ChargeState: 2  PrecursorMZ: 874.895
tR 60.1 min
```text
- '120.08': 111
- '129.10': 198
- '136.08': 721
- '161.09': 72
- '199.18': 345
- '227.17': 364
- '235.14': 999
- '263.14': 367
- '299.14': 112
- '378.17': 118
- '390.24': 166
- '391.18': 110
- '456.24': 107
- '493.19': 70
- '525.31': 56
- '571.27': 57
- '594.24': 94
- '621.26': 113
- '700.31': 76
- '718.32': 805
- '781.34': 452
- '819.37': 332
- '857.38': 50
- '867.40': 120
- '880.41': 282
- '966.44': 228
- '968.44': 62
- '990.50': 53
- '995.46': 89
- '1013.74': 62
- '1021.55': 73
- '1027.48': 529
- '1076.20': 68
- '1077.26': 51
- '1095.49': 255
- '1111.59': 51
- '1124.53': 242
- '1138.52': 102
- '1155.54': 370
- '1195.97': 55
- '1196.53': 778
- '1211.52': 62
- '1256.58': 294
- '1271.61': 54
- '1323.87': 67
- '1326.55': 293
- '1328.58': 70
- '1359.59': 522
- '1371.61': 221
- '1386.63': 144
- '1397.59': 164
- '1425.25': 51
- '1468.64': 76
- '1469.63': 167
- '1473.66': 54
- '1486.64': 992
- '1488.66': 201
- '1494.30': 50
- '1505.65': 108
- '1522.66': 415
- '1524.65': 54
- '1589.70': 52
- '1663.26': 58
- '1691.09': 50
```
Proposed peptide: YVDDTQFVRFDSDAA
How sure: near certain
Runners-up: none
Molecular formula: C77H109N19O28
Theoretical neutral mass: 1747.7689 Da
Share of listed intensity explained: 49%
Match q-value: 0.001
Residues whose order the peaks leave open: Y1-V2
Annotation: 120.08 Imm-F | 136.08 Imm-Y | 161.09 y2 | 235.14 a2 | 263.14 b2 | 378.17 b3 | 391.18 y7²⁺ | 493.19 b4 | 594.24 b5 | 781.34 y7 | 880.41 y8 | 968.44 b8 | 1027.48 y9 | 1124.53 b9 | 1138.52 y10-NH3 | 1155.54 y10 | 1256.58 y11 | 1271.61 b10 | 1371.61 y12 | 1386.63 b11 | 1468.64 y13-H2O | 1469.63 y13-NH3 | 1473.66 b12 | 1486.64 y13

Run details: Sampled organism(s): Homo sapiens. Sample conditions: strain: C8166; material: T cell line cells; treatment: uninfected; extract: HLA class I-bound peptides (W6/32 immunoprecipitation). Protease treatment was omitted before the peptides were measured. Instrument = Orbitrap Fusion Lumos.